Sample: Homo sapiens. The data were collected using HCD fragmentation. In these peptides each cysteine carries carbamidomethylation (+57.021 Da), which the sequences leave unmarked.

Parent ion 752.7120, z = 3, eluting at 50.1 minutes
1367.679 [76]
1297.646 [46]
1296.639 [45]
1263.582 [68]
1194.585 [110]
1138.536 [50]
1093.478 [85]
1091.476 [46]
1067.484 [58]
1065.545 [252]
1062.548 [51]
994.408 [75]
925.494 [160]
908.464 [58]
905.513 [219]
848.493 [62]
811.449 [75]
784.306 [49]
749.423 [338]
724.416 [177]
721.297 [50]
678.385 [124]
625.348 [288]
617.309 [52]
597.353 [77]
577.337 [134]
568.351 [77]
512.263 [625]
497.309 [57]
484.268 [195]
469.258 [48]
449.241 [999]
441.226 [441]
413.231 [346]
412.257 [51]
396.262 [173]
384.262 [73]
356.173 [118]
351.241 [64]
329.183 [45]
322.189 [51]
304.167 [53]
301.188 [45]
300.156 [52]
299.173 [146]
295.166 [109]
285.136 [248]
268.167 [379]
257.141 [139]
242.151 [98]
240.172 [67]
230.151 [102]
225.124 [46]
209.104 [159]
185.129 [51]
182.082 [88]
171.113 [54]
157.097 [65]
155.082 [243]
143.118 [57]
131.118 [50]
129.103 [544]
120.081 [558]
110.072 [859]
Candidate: GVFHAIVSGGHECGVATKPGIY
Certainty: 0.99
Lower-ranked matches: none close
PTMs: only the fixed ones
Monoisotopic mass: 2255.1157 Da
Precursor mass error: -0.7 ppm
Explained intensity: 86%
Bond coverage: 18 of 21
Protein: Granzyme K (GZMK, P49863)
Observed mass: 2255.114 Da
Order not fixed by the main ion series: G1-V2, P19-G20
Matched peaks: [(110.072, "H immonium"), (120.081, "F immonium"), (129.103, "a2+"), (143.118, "int VA-CO"), (155.082, "int PG"), (157.097, "b2+"), (171.113, "int VA"), (182.082, "y1+"), (185.129, "int AI"), (209.104, "int HA"), (230.151, "int TK"), (257.141, "int FH-CO"), (268.167, "int PGI"), (285.136, "int FH"), (295.166, "y2+"), (301.188, "int ATK"), (304.167, "b3+"), (322.189, "int HAI"), (329.183, "int GVAT"), (356.173, "int FHA"), (396.262, "int KPGI"), (413.231, "a4+"), (441.226, "b4+"), (449.241, "y4+"), (469.258, "int FHAI"), (484.268, "a5+"), (512.263, "b5+"), (577.337, "y5+"), (597.353, "a6+"), (625.348, "b6+"), (678.385, "y6+"), (724.416, "b7+"), (749.423, "y7+"), (811.449, "b8+"), (848.493, "y8+"), (905.513, "y9+"), (908.464, "y18++"), (925.494, "b10+"), (1062.548, "b11+"), (1065.545, "y10+"), (1194.585, "y11+")]